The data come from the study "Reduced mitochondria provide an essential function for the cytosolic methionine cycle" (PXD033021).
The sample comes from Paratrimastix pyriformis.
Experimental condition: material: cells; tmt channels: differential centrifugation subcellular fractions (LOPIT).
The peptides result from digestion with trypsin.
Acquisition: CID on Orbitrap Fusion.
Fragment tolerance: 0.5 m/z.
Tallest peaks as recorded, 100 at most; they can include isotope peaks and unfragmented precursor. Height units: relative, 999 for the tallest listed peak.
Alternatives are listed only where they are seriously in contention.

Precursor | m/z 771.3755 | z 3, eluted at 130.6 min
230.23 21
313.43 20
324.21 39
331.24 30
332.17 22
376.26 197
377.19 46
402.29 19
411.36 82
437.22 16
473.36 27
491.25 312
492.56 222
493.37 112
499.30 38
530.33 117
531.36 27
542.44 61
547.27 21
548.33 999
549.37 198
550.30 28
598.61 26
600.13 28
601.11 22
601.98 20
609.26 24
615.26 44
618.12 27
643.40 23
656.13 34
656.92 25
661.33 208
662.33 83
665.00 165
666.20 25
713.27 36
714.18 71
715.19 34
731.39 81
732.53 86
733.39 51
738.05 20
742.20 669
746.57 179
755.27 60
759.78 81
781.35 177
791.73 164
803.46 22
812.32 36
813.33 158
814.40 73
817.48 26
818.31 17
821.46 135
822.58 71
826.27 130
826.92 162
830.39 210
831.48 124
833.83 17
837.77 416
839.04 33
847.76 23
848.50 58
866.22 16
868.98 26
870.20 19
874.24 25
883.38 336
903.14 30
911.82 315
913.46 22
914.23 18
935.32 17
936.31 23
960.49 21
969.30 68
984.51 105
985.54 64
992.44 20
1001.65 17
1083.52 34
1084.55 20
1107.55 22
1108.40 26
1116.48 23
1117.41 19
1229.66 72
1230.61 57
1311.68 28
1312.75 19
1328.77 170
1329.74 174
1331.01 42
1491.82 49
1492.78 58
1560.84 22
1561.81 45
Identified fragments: y4^2 at 331.24 | y1 at 376.26 | y1+i at 377.19 | y5^2 at 411.36 | y2-H2O at 473.36 | y2 at 491.25 | y3-H2O at 530.33 | y7^2 at 542.44 | y3 at 548.33 | y3+i at 549.37 | b6-H2O at 600.13 | b12^2 at 615.26 | y4-H2O at 643.40 | y4 at 661.33 | y4+i at 662.33 | b13^2 at 665.00 | b7 at 731.39 | y11^2 at 742.20 | b14^2 at 746.57 | y12^2 at 791.73 | y5-H2O at 803.46 | b8-H2O at 812.32 | b8-NH3 at 813.33 | b8-NH3+i at 814.40 | y5 at 821.46 | y5+i at 822.58 | b15^2 at 826.27 | b8 at 830.39 | b8+i at 831.48 | b16^2 at 883.38 | b17^2 at 911.82 | y14^2 at 913.46 | y6 at 984.51 | y6+i at 985.54 | b11 at 1116.48 | b11+i at 1117.41 | b12 at 1229.66 | b12+i at 1230.61 | y9 at 1311.68 | y9+i at 1312.75 | b13 at 1328.77 | b13+i at 1329.74 | b14 at 1491.82
Call: EADGNMLVGNDIVYC(cam)LGDK(tmt)
Match probability: 99%
Next best: none
Mods: carbamidomethylation on C15 and a TMT 6/10/11-plex tag on K19
Precursor mass error: +0.8 ppm
Bond coverage: 12 of 18
From protein: Glyceraldehyde-3-phosphate dehydrogenase (GAPDH3, A0SNX1)
Residues: 69-87
Organism: Paratrimastix pyriformis